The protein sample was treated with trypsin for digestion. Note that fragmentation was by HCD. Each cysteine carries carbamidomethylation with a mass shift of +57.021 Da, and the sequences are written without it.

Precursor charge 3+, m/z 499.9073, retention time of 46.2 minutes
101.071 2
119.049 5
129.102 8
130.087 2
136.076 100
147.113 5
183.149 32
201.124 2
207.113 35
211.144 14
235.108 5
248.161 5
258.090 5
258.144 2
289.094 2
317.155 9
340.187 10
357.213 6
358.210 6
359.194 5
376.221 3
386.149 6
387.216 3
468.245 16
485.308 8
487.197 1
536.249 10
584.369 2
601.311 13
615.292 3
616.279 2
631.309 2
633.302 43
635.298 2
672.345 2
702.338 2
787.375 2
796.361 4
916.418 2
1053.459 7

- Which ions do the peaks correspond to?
  147.113 y1 +K, 248.161 y2 +T, 376.221 y3 +Q, 536.249 y4 +C, 633.302 y5 +P, 317.155 y5 2+, 796.361 y6 +Y, 1053.459 y8 +EQ, 235.108 b2 +AY, 702.338 b6, 129.102 y1-H2O, 130.087 y1-NH3, 358.210 y3-H2O, 359.194 y3-NH3, 615.292 y5-H2O, 616.279 y5-NH3, 207.113 a2, 183.149 internal-PI-CO, 211.144 internal-PI, 258.090 internal-PC, 340.187 internal-PIE, 386.149 internal-PCQ, 468.245 internal-PIEQ, 487.197 internal-PCQT, 631.309 internal-PIEQY, 101.071 imm(Q), 136.076 imm(Y)

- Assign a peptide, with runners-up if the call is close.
  AYPIEQYPCQTK (confident)

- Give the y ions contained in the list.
  y1, y2, y3, y4, y5, y6 and y8.

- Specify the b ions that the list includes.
  b2 and b6.

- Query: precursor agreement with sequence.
  Calculated m/z: 499.9063; error: +2.1 ppm.